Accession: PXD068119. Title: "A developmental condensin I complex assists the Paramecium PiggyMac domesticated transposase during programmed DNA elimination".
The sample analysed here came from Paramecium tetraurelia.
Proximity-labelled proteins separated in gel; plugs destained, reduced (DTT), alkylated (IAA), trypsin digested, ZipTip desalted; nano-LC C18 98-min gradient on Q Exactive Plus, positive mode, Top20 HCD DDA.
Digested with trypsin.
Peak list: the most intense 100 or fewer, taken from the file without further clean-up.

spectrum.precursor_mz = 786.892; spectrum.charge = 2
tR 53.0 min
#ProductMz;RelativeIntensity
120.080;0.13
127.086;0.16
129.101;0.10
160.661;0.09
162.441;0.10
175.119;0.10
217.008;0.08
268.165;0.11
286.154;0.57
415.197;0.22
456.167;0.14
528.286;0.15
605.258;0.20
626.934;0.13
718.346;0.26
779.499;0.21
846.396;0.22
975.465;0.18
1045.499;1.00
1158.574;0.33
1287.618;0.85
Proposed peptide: VWELAQQINNSDR
Estimated confidence: 99%
Lower-ranked matches: none
Modifications: none
Formula: C67H105N21O23
Theoretical neutral mass: 1571.7692 Da
Backbone bonds with an ion: 7 of 12
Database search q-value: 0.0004
Residues whose order the peaks leave open: V1-W2, A5-Q6, N9-D12
Annotated peaks: 175.119: y_1, 605.258: y_5, 718.346: y_6, 846.396: y_7, 1045.499: y_9, 1158.574: y_10, 1287.618: y_11, 286.154: b_2, 415.197: b_3, 528.286: b_4